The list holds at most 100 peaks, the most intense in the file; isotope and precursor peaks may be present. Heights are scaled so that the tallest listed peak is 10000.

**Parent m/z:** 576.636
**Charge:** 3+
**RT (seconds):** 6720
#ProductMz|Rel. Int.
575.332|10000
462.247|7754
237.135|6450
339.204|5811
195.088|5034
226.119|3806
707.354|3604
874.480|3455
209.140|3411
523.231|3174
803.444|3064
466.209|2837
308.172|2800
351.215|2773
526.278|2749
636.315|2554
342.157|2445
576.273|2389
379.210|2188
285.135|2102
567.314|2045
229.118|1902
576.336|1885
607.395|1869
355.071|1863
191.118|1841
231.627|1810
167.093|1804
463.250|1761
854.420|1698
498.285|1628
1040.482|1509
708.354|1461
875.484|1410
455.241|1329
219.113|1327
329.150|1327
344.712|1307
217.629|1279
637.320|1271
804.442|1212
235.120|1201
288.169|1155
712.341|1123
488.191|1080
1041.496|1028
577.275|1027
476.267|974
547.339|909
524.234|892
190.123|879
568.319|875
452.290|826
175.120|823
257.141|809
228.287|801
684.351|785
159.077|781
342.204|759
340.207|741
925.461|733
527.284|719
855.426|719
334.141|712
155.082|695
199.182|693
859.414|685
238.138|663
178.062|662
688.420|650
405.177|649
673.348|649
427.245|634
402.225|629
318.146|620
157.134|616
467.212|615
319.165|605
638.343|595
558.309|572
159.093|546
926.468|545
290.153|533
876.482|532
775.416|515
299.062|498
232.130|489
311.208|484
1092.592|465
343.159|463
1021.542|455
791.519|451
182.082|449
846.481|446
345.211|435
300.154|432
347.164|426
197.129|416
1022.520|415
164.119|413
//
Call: HVPQLIDAFALGHFY
Assignment confidence: 0.99
Alternatives: -
Mods: none; Calculated mass: 1726.8831 Da; Intensity explained: 55%; Protein match: TROVE domain-containing protein (A0A8R1WIG7); Protein positions: 621-635; Species: Bombyx mori; Measured neutral mass: 1726.886 Da; Order not shown by the fragments: H1-V2, P3-Q4
Identified fragments: b_4+ at 462.247 | b_2+ at 237.135 | PQL internal at 339.204 | y_6+ at 707.354 | b_8+ at 874.480 | a_2+ at 209.140 | y_4+ at 523.231 | b_7+ at 803.444 | y_3+ at 466.209 | LGH internal at 308.172 | y_5+ at 636.315 | GHF internal at 342.157 | ALGH internal at 379.210 | PQLID internal at 567.314 | b_4++ at 231.627 | b_4+ 13C at 463.250 | y_7+ at 854.420 | y_9+ at 1040.482 | y_6+ 13C at 708.354 | b_8+ 13C at 875.484 | LGHF internal at 455.241 | y_2+ at 329.150 | b_6++ at 344.712 | y_5+ 13C at 637.320 | b_7+ 13C at 804.442 | b_5++ at 288.169 | y_4+ 13C at 524.234 | PQLID internal 13C at 568.319 | PQLI internal at 452.290 | LID internal at 342.204 | PQL internal 13C at 340.207 | y_8+ at 925.461 | y_7+ 13C at 855.426 | DAF internal at 334.141 | b_2+ 13C at 238.138 | b_6+ at 688.420 | DAFA internal at 405.177 | b_7++ at 402.225 | y_3+ 13C at 467.212 | b_5-NH3+ at 558.309 | y_8+ 13C at 926.468 | b_8+ 13C2 at 876.482 | b_4++ 13C at 232.130 | b_10+ at 1092.592 | GHF internal 13C at 343.159 | b_9+ at 1021.542 | y_1+ at 182.082 | a_8+ at 846.481 | b_6++ 13C at 345.211 | IDA internal at 300.154

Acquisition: This one is from Bombyx mori. Conditions of this sample: material: whole animal; time: egg, freshly laid (white); stage: egg. Digestion protease: trypsin. The fragmentation method was HCD, and the measurements were made on Orbitrap Exploris 480.